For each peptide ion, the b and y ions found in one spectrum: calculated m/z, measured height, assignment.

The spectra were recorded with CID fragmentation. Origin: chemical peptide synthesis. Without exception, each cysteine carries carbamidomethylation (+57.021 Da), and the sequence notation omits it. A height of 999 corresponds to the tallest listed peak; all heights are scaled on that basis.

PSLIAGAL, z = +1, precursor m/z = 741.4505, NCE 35
610.356 | 999 (b(7))
482.297 | 330 (b(5))
411.260 | 230 (b(4))
539.319 | 200 (b(6))
298.176 | 140 (b(3))
444.282 | 80 (y(5))
557.366 | 50 (y(6))
331.198 | 20 (y(4))
644.398 | 10 (y(7))

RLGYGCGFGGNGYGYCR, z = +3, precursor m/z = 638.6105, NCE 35
555.234 | 999 (y(4))
680.299 | 519 (b(13)++)
570.256 | 300 (b(11)++)
775.319 | 280 (y(6))
456.213 | 260 (b(8)++)
718.298 | 240 (y(5))
764.351 | 220 (b(7))
911.419 | 200 (b(8))
598.767 | 190 (b(12)++)
484.724 | 170 (b(9)++)
502.206 | 160 (y(9)++)
513.235 | 160 (b(10)++)
498.213 | 150 (y(3))
575.740 | 150 (y(10)++)
604.251 | 150 (y(11)++)
870.356 | 140 (b(16)++)
1003.405 | 140 (y(9))
547.299 | 130 (b(5))
335.150 | 120 (y(2))
707.329 | 110 (b(6))
790.341 | 100 (b(15)++)
445.185 | 90 (y(7)++)
708.809 | 90 (b(14)++)
822.820 | 90 (y(15)++)
712.777 | 80 (y(13)++)
968.441 | 80 (b(9))
889.362 | 70 (y(7))
359.652 | 60 (y(5)++)
473.695 | 60 (y(8)++)
490.277 | 60 (b(4))
794.309 | 60 (y(14)++)
946.384 | 60 (y(8))
382.679 | 50 (b(7)++)
1025.462 | 50 (b(10))
879.362 | 40 (y(16)++)
270.192 | 30 (b(2))
327.214 | 30 (b(3))
388.163 | 30 (y(6)++)
684.266 | 30 (y(12)++)
1196.527 | 30 (b(12))
278.121 | 20 (y(4)++)
1139.505 | 20 (b(11))
245.642 | 10 (b(4)++)
249.610 | 10 (y(3)++)
1207.495 | 10 (y(11))

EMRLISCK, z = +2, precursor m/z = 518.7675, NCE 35
454.246 | 999 (y(7)++)
394.175 | 264 (y(3))
643.360 | 264 (b(5))
507.260 | 206 (y(4))
890.422 | 206 (b(7))
730.392 | 147 (b(6))
530.276 | 88 (b(4))
620.344 | 88 (y(5))
307.143 | 59 (y(2))
322.183 | 59 (b(5)++)
388.726 | 59 (y(6)++)
417.191 | 59 (b(3))
907.485 | 59 (y(7))
776.445 | 29 (y(6))